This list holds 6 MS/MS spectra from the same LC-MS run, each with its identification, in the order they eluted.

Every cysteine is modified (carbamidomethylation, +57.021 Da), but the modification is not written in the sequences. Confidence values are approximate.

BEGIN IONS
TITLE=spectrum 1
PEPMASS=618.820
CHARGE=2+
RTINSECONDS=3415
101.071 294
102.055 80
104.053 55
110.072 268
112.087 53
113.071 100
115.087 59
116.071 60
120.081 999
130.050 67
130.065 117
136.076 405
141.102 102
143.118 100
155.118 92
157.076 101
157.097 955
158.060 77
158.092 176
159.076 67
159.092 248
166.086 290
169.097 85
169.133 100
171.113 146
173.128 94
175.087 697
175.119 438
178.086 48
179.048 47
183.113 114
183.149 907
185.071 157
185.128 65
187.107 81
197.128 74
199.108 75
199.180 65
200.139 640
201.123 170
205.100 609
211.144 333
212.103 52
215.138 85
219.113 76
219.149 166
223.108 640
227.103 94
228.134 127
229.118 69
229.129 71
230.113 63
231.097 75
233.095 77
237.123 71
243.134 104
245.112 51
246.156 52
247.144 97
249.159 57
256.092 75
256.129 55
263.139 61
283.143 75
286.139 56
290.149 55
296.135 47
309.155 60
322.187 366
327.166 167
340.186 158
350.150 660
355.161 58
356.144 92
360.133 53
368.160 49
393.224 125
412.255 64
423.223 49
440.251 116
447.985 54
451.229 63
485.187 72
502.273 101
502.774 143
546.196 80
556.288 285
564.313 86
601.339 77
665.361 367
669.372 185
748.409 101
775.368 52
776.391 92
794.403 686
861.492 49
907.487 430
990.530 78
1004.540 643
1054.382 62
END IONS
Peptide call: TMPLETLEFR
Estimated confidence: secure
Competing matches: none
Modified residues: none
Chemical formula: C55H89N13O17S
Matched intensity: 31%
Cleavage: one end was not made by the enzyme
Order not shown by the fragments: T1-M2
Annotation:
  120.08 imm(F)
  794.40 y6
  1004.54 y8
  205.10 a2
  175.12 y1
  907.49 y7
  665.36 y5
  322.19 y2
  158.09 y1-NH3
  340.19 int(PLE)
  502.77 y8^2+
  776.39 y6-H2O
  564.31 y4
  102.06 imm(E)
  233.10 b2
  451.23 y3
  104.05 imm(M)
  112.09 imm(R-NH3)

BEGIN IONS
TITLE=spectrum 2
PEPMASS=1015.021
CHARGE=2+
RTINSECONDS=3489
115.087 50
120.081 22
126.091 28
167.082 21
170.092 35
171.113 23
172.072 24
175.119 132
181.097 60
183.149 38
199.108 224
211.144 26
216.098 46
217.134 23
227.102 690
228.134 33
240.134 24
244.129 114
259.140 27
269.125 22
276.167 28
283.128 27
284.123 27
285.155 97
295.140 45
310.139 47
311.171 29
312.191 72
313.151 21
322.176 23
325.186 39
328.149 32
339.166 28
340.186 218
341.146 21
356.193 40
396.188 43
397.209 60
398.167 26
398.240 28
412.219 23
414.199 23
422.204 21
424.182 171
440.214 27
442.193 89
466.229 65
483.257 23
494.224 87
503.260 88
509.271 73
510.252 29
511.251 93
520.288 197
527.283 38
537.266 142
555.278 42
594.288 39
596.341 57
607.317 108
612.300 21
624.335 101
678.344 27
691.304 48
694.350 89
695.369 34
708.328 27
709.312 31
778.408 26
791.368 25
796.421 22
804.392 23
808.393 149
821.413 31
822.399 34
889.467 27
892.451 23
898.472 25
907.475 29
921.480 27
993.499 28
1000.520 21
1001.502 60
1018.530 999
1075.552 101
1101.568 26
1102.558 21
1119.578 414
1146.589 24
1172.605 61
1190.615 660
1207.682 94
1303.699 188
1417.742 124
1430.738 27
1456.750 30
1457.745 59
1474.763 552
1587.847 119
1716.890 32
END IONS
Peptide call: GGTPEIGNLATPINSSPFTR
Estimated confidence: secure
Competing matches: none
Modified residues: none
Chemical formula: C88H141N25O30
Matched intensity: 84%
Cleavage: one end was not made by the enzyme
Order not shown by the fragments: G1-T3, P17-F18
Annotation:
  1018.53 y9
  227.10 int(PE)
  1190.62 y11
  1474.76 y14
  1119.58 y10
  199.11 int(TP)
  340.19 int(PEI)
  520.29 y4
  1303.70 y12
  424.18 b5-H2O
  808.39 y7
  537.27 b6-H2O
  175.12 y1
  1417.74 y13
  1587.85 y15
  607.32 y5
  624.34 int(PEIGNL)
  285.16 a4
  511.25 int(PEIGN)
  442.19 b5
  694.35 y6
  503.26 y4-NH3
  312.19 int(TPI)
  1172.61 y11-H2O
  181.10 int(TP-H2O)
  1001.50 y9-NH3
  397.21 int(PEIG)
  1457.75 y14-NH3
  310.14 int(TPE-H2O)
  216.10 b3
  295.14 b4-H2O
  555.28 b6
  356.19 int(GNLA)
  594.29 b7-H2O
  325.19 int(PIN)
  527.28 a6
  183.15 int(PI-CO)
  822.40 b9-NH3
  228.13 int(NL)
  1716.89 y16
  328.15 int(TPE)
  709.31 b8-NH3
  821.41 b9-H2O
  1456.75 y14-H2O
  907.48 y17^2+
  276.17 y2
  398.24 int(IGNL)
  993.50 b11-H2O
  921.48 y8
  708.33 b8-H2O
  259.14 y2-NH3
  211.14 int(PI)
  1101.57 y10-H2O
  791.37 y7-NH3
  898.47 y17-H2O^2+
  172.07 int(GN)
  892.45 b10-H2O
  322.18 int(PEI-H2O)
  414.20 a5
  412.22 int(PINS)
  171.11 int(IG)
  120.08 imm(F)
  1000.52 y9-H2O
  313.15 b4
  1102.56 y10-NH3
  612.30 b7

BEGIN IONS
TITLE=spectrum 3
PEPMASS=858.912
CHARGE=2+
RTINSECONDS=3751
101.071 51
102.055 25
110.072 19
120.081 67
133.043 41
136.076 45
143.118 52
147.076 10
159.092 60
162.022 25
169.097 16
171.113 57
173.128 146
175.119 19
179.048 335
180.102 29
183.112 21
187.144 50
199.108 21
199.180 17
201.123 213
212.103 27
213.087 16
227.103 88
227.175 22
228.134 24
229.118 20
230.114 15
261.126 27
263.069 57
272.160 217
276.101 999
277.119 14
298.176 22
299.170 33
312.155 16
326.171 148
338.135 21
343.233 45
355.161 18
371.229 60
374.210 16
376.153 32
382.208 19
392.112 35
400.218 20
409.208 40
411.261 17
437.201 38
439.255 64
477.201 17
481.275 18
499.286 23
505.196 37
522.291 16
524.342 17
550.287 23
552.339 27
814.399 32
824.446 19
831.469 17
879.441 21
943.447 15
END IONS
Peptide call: TVAVQPEVILM[Oxidation]DEPC
Estimated confidence: secure
Competing matches: none
Modified residues: oxidation on M11
Chemical formula: C73H121N17O26S2
Matched intensity: 80%
Cleavage: one end was not made by the enzyme
Order not shown by the fragments: T1-V2, P6-V8, I9-E13
Annotation:
  276.10 y2
  179.05 y1
  272.16 b3
  201.12 b2
  326.17 int(PEV)
  173.13 a2
  227.10 int(PE)
  439.26 int(PEVI)
  371.23 b4
  171.11 int(VA)
  263.07 int(M[Oxidation]D)
  143.12 int(VA-CO)
  101.07 imm(Q)
  343.23 a4
  133.04 imm(C(cam))
  505.20 int(LM[Oxidation]DE)
  392.11 int(M[Oxidation]DE)
  299.17 int(AVQ)
  376.15 int(LM[Oxidation]D)
  261.13 int(LM[Oxidation])
  552.34 int(PEVIL)
  102.06 imm(E)
  228.13 int(VQ)
  499.29 b5
  227.18 int(IL)
  199.11 int(PE-CO)
  183.11 b2-H2O
  229.12 int(EV)
  824.45 b8
  355.16 int(QPE)
  481.28 b5-H2O
  199.18 int(IL-CO)
  374.21 int(ILM[Oxidation])

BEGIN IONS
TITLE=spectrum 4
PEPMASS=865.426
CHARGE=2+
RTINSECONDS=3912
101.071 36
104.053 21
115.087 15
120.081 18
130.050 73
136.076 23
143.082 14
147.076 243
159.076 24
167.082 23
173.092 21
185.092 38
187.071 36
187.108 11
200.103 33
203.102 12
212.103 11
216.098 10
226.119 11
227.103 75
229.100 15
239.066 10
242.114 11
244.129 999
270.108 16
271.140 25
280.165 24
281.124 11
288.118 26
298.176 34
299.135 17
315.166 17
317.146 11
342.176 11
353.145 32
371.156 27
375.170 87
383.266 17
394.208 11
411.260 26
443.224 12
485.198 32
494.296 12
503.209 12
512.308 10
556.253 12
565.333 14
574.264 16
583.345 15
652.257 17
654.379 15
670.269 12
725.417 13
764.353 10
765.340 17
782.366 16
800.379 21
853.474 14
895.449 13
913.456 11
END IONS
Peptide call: DATTNPSLITAAAQMPQ
Estimated confidence: secure
Competing matches: none
Modified residues: none
Chemical formula: C72H120N20O27S
Matched intensity: 89%
Cleavage: one end was not made by the enzyme
Order not shown by the fragments: D1-A2, T4-N5, P6-L8, T10-A12, A13-Q14
Annotation:
  244.13 y2
  147.08 y1
  375.17 y3
  227.10 y2-NH3
  130.05 y1-NH3
  185.09 int(PS)
  101.07 imm(Q)
  187.07 b2
  298.18 int(PSL)
  200.10 int(AQ)
  485.20 b5-H2O
  371.16 b4-H2O
  288.12 b3
  411.26 int(PSLI)
  271.14 int(AAQ)
  280.17 int(PSL-H2O)
  159.08 a2
  167.08 int(PS-H2O)
  800.38 b8
  173.09 int(AT)
  104.05 imm(M)
  315.17 int(TAAA)
  299.14 int(NPS)
  574.26 y5
  270.11 b3-H2O
  782.37 b8-H2O
  229.10 int(MP)
  115.09 int(AA-CO)
  583.35 int(PSLITA)
  143.08 int(AA)
  895.45 b9-H2O
  503.21 b5
  670.27 b7-NH3
  203.10 int(TT)
  317.15 int(TTN)
  342.18 int(AAAQ)
  913.46 b9
  212.10 int(NP)
  281.12 int(NPS-H2O)
  226.12 y2-H2O
  216.10 int(TN)
  512.31 int(PSLIT)

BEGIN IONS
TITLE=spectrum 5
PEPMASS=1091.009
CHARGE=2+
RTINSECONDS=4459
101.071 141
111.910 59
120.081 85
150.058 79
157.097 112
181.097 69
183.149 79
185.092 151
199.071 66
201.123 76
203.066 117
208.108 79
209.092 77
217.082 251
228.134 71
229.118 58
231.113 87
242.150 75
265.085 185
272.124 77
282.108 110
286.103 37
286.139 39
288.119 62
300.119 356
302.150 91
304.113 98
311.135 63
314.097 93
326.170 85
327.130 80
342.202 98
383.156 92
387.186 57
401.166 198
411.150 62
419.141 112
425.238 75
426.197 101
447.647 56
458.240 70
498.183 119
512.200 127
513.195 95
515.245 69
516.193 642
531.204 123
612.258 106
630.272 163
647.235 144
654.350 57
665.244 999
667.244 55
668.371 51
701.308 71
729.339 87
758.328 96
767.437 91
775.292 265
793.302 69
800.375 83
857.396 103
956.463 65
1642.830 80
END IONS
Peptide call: VDGATGEVAGVFTAIQPSDTDM
Estimated confidence: probable
Competing matches: none
Modified residues: none
Chemical formula: C92H145N23O36S
Matched intensity: 58%
Cleavage: one end was not made by the enzyme
Order not shown by the fragments: V1-G3, A4-E7, F12-I15, P17-T20
Annotation:
  665.24 y6
  516.19 int(PSDTD)
  300.12 int(PSD)
  775.29 y7-H2O
  401.17 int(PSDT)
  265.09 y2
  630.27 b7
  647.24 y6-H2O
  101.07 imm(Q)
  419.14 int(SDTD)
  282.11 int(PSD-H2O)
  612.26 b7-H2O
  857.40 b10
  426.20 b5-H2O
  304.11 int(SDT)
  729.34 b8
  120.08 imm(F)
  800.38 b9
  150.06 y1
  272.12 b3
  228.13 int(VAG)
  793.30 y7
  956.46 b11
  288.12 int(TGE)
  387.19 int(TGEV)
  286.14 int(GEV)
  286.10 int(SDT-H2O)

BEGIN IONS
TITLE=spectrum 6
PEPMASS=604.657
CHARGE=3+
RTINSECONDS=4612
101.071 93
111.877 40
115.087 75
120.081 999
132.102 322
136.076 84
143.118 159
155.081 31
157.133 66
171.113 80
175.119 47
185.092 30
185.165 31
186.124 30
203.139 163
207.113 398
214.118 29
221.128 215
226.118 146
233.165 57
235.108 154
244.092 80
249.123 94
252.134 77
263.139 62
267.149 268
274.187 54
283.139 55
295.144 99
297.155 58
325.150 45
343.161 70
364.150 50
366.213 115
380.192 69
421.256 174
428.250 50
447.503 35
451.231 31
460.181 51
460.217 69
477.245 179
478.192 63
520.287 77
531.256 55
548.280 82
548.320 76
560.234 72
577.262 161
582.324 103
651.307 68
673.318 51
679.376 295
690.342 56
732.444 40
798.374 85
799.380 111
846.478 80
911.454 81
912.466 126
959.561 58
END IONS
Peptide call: SFENVLVGISSPPGPQAL
Estimated confidence: secure
Competing matches: none
Modified residues: none
Chemical formula: C82H130N20O26
Matched intensity: 64%
Cleavage: one end was not made by the enzyme
Order not shown by the fragments: S1-F2, V7-S11, P13-G14, P15-Q16
Annotation:
  120.08 imm(F)
  207.11 a2
  132.10 y1
  679.38 y7
  477.25 int(PPGPQ)
  203.14 y2
  577.26 b5
  143.12 int(GI-CO)
  235.11 b2
  226.12 int(PQ)
  582.32 y6
  101.07 imm(Q)
  548.28 int(PPGPQA)
  244.09 int(EN)
  171.11 int(GI)
  252.13 int(PPG)
  560.23 b5-NH3
  343.16 int(ENV)
  380.19 int(PGPQ)
  478.19 b4
  297.16 int(PQA)
  690.34 b6
  283.14 int(GPQ)
  460.18 b4-H2O
  673.32 b6-NH3
  364.15 b3
  428.25 y4
  325.15 int(ENV-H2O)
  451.23 int(PGPQA)
  155.08 int(PG)
  186.12 int(NV-CO)
  185.09 int(SP)
  214.12 int(NV)

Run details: Species of origin: Synechococcus elongatus PCC 7942 = FACHB-805. The study examines how thylakoid membranes and photosynthetic complexes are formed in the cyanobacterium Synechococcus elongatus PCC 7942. Thylakoid biogenesis was modulated by light: cultures were grown 14 days under growth light or high light, then the high-light culture was moved to low light for 5 days. Thylakoid membrane proteomes were compared across these stages by label-free quantification. Experimental condition: strain: PCC 7942; material: isolated thylakoid membranes; genotype: wild type; medium: BG11; treatment: growth light (40 µmol photons m-2 s-1); time: 14 days. Cleaved with trypsin. Instrument used: Q Exactive.